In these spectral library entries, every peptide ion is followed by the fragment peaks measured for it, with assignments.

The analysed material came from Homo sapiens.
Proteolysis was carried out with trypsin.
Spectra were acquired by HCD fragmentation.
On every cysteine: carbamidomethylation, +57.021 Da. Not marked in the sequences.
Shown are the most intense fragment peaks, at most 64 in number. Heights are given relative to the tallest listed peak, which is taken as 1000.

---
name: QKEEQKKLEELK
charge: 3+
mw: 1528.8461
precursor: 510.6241
peaks:
  116.071: 194
  129.102: 842  # y1-H2O
  130.086: 243  # y1-NH3
  143.082: 129
  147.113: 318  # y1
  161.092: 175
  171.076: 66
  173.128: 78
  189.087: 170
  215.103: 64
  232.112: 93
  239.150: 147  # b2-H2O
  240.134: 198  # b2-NH3
  260.197: 317  # y2
  264.222: 62
  270.144: 71
  351.165: 71
  369.175: 53  # b3-NH3
  371.229: 55  # y3-H2O
  380.233: 59  # y6 2+
  441.738: 60  # b7-NH3 2+
  489.278: 54
  491.293: 63
  498.948: 75
  499.277: 109
  502.268: 71
  502.759: 80
  504.619: 484  # prec-H2O 3+
  504.949: 1000  # prec-NH3 3+
  512.964: 58
  513.298: 121
  518.283: 70  # y4
  523.307: 59
  523.644: 108
  523.978: 158
  529.640: 64
  536.979: 116
  547.323: 84
  547.657: 184
  561.651: 96
  563.824: 60  # y9-H2O 2+
  574.984: 64
  575.320: 206
  586.001: 206
  594.671: 113
  608.345: 115
  613.347: 53
  618.321: 68
  618.696: 55
  618.812: 62
  619.023: 124
  626.831: 157  # b10-H2O 2+
  627.325: 192  # b10-NH3 2+
  628.349: 112  # y10-H2O 2+
  631.365: 192  # y5
  637.354: 149  # y10 2+
  669.869: 64
  683.373: 92  # b11-H2O 2+
  683.870: 119  # b11-NH3 2+
  692.870: 55
  754.371: 59  # b6-NH3
  756.392: 99
  757.384: 100
  759.465: 103  # y6
Match confidence: secure, 99%

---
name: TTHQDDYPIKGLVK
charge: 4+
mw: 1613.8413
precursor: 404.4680
peaks:
  101.071: 54  # Q immonium
  110.071: 222  # H immonium
  129.102: 827  # y1-H2O
  130.086: 386  # y1-NH3
  131.117: 78
  136.075: 1000  # Y immonium
  147.113: 478  # y1
  167.092: 38
  171.112: 47  # int GL
  173.128: 79
  183.149: 235  # int PI-CO
  185.166: 68  # int LV-CO
  195.089: 61
  201.123: 65
  211.143: 60  # int PI
  213.159: 51  # int LV
  222.087: 39
  239.113: 238  # int TH
  242.149: 53
  246.181: 86  # y2
  251.102: 65
  252.133: 52
  252.511: 44
  260.196: 107
  270.145: 189
  274.122: 43
  288.154: 44
  298.187: 37
  299.206: 36  # int IKG
  322.149: 37  # b3-H2O
  339.237: 42  # int PIK
  370.280: 38
  373.243: 43
  377.762: 390  # y7 2+
  383.229: 71
  398.275: 110  # y4-H2O
  416.286: 188  # y4
  417.174: 54
  459.293: 126  # y8 2+
  460.248: 77
  471.588: 43  # y12 3+
  471.924: 64  # y12 3+ isotope
  491.759: 49
  492.257: 104
  496.180: 107  # int HQDD
  505.269: 84  # y13 3+
  509.342: 57  # int PIKGL
  517.329: 48
  525.307: 43
  533.311: 58
  544.380: 301  # y5
  557.306: 92
  574.836: 36
  597.222: 167
  606.839: 38
  608.410: 84  # int PIKGLV
  629.837: 47  # y11-NH3 2+
  657.464: 139  # y6
  659.236: 41
  680.254: 59
  698.268: 141  # b6
  754.516: 179  # y7
  760.288: 125
  861.337: 63  # b7
Match confidence: secure, 99%

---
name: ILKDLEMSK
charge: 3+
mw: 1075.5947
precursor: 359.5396
peaks:
  102.055: 37  # E immonium
  104.053: 63  # M immonium
  120.081: 105
  129.102: 1000  # y1-H2O
  130.086: 68  # y1-NH3
  136.076: 43
  137.117: 101
  143.117: 35
  147.113: 134  # y1
  155.127: 23
  175.120: 20
  198.123: 18
  199.108: 49
  199.181: 115  # a2
  201.124: 56  # int DL-CO
  215.140: 15  # int LE-CO
  216.135: 55  # y2-H2O
  227.102: 15
  227.174: 14  # b2
  229.119: 49  # int DL
  233.165: 36
  234.145: 239  # y2
  242.151: 13
  242.187: 63  # int LK
  243.133: 16  # int LE
  244.129: 39  # int KD
  248.148: 16
  252.180: 50
  272.126: 14
  278.198: 21
  329.221: 15
  331.210: 13
  355.239: 13
  357.214: 68  # int LKD
  365.185: 175  # y3
  367.178: 18
  381.112: 13
  388.287: 13
  417.206: 130  # y7-NH3 2+
  425.721: 175  # y7 2+
  438.209: 21
  442.303: 24  # a4
  460.253: 79
  470.298: 44  # b4
  473.257: 22  # y8-H2O 2+
  476.218: 49  # y4-H2O
  482.261: 158  # y8 2+
  486.254: 15  # int KDLE
  489.204: 18  # int DLEM
  494.230: 61  # y4
  499.323: 13
  516.346: 19
  573.336: 20
  577.287: 14
  581.341: 19
  599.341: 16
  607.310: 90  # y5
  617.293: 14
  629.433: 52
  704.322: 69  # y6-H2O
  722.339: 518  # y6
  732.329: 17
  850.442: 102  # y7
  851.427: 60
Match confidence: secure, 99%

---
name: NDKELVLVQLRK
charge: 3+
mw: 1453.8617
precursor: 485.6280
peaks:
  101.071: 164  # Q immonium
  102.055: 85  # E immonium
  104.053: 92
  110.071: 220
  120.081: 275
  129.102: 644  # y1-H2O
  130.065: 42
  130.086: 188  # y1-NH3
  136.076: 312
  143.117: 90
  147.113: 255  # y1
  158.092: 41
  159.091: 188
  171.113: 75
  175.119: 247
  185.164: 237  # int LV-CO
  201.122: 108
  213.158: 122  # int LV
  215.139: 42
  226.117: 92
  227.101: 193
  230.076: 90  # b2
  240.134: 42
  242.184: 84
  260.105: 86
  260.197: 342
  264.167: 73  # y4-NH3 2+
  274.121: 41
  286.655: 94
  288.202: 108
  303.213: 77  # y2
  311.141: 41
  322.214: 188  # y5 2+
  340.184: 116
  341.147: 77  # b3-NH3
  371.227: 81  # int KEL
  378.758: 193  # y6 2+
  397.694: 132
  415.192: 392
  416.253: 96
  416.305: 274
  452.229: 42
  458.234: 356
  469.204: 45  # b4-H2O
  480.285: 76
  515.328: 150
  527.329: 108  # y4-NH3
  544.357: 1000  # y4
  549.352: 90  # y9 2+
  572.303: 44  # a5
  583.276: 42  # b5-NH3
  600.297: 406  # b5
  613.400: 134  # y10 2+
  628.410: 96
  638.302: 77
  643.424: 817  # y5
  681.351: 84  # b6-H2O
  682.339: 96  # b6-NH3
  699.366: 497  # b6
  756.508: 535  # y6
  795.431: 66  # b7-NH3
  812.454: 229  # b7
  855.568: 67  # y7
  968.655: 71  # y8
Match confidence: secure, 99%

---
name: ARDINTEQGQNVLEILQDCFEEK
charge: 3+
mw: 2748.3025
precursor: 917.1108
peaks:
  101.072: 170  # Q immonium
  120.081: 132  # F immonium
  147.113: 119  # y1
  159.092: 120
  186.088: 132  # int QG
  186.124: 92  # int NV-CO
  214.119: 137  # int NV
  242.151: 127  # int LQ
  243.134: 230  # int LE
  258.145: 132  # y2-H2O
  276.156: 146  # y2
  300.131: 137  # int GQN
  356.218: 104  # int LEI
  387.188: 93  # y3-H2O
  405.198: 113  # y3
  456.256: 175  # b4
  510.234: 115
  552.266: 143  # y4
  570.301: 236  # b5
  605.283: 96  # b11-H2O 2+
  605.778: 266  # b11-NH3 2+
  614.288: 462  # b11 2+
  641.316: 125
  649.826: 109
  654.817: 171  # b12-H2O 2+
  655.314: 290  # b12-NH3 2+
  663.824: 1000  # b12 2+
  671.345: 190  # b6
  704.341: 138
  711.852: 130  # b13-NH3 2+
  712.283: 293
  713.299: 167
  718.387: 203
  720.361: 122  # b13 2+
  751.395: 137
  767.867: 101
  776.379: 203  # b14-NH3 2+
  784.887: 267  # b14 2+
  785.388: 333  # b14 2+ isotope
  800.389: 504  # b7
  817.425: 137
  827.321: 605  # y6
  928.445: 491  # b8
  937.384: 139
  938.357: 296  # y7-NH3
  941.940: 136
  955.382: 921  # y7
  982.499: 105
  985.471: 187  # b9
  1068.467: 900  # y8
  1113.527: 329  # b10
  1126.590: 208
  1181.550: 546  # y9
  1227.573: 262  # b11
  1229.561: 102
  1298.632: 109
  1310.597: 613  # y10
  1313.586: 93
  1326.635: 267  # b12
  1423.681: 669  # y11
  1435.760: 393
  1439.717: 192  # b13
  1568.778: 165  # b14
  1569.744: 131
Match confidence: secure, 99%

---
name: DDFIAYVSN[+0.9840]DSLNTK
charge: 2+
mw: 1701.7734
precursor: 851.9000
peaks:
  120.081: 972  # F immonium
  129.103: 59  # y1-H2O
  136.076: 76  # Y immonium
  147.113: 49  # y1
  185.129: 40  # int IA
  207.113: 41  # int AY-CO
  231.062: 228  # b2
  233.165: 134  # int FI-CO
  235.109: 94  # int AY
  235.145: 37
  248.162: 88  # y2
  261.161: 97  # int FI
  263.103: 90  # int DF
  300.156: 37
  302.100: 52
  318.094: 36  # int SN[+0.9840]D
  332.125: 38
  332.198: 66  # int FIA
  345.178: 74  # y3-NH3
  348.193: 59  # int IAY
  350.136: 173  # a3
  358.176: 34
  362.205: 240  # y3
  376.189: 86  # int DFI
  378.131: 1000  # b3
  404.141: 52
  421.170: 60
  445.208: 68
  447.225: 40  # int DFIA
  449.166: 128
  463.220: 116  # a4
  465.162: 40
  475.286: 88  # y4
  491.215: 327  # b4
  496.174: 50
  517.231: 40
  534.259: 87  # a5
  544.241: 49  # b5-H2O
  562.251: 273  # b5
  562.324: 378  # y5
  612.231: 93
  659.338: 35  # y6-H2O
  677.348: 322  # y6
  680.293: 44
  725.316: 124  # b6
  774.366: 44  # y7-H2O
  791.394: 55
  792.377: 369  # y7
  861.400: 84  # y8-H2O
  862.387: 75  # y8-NH3
  878.425: 143
  879.409: 954  # y8
  960.466: 64  # y9-H2O
  977.497: 94
  978.479: 530  # y9
  1123.529: 40  # y10-H2O
  1124.531: 43  # y10-H2O isotope
  1140.553: 92
  1141.543: 575  # y10
  1194.568: 70  # y11-H2O
  1199.678: 51
  1211.592: 107
  1212.581: 542  # y11
  1325.671: 63  # y12
Match confidence: secure, 99%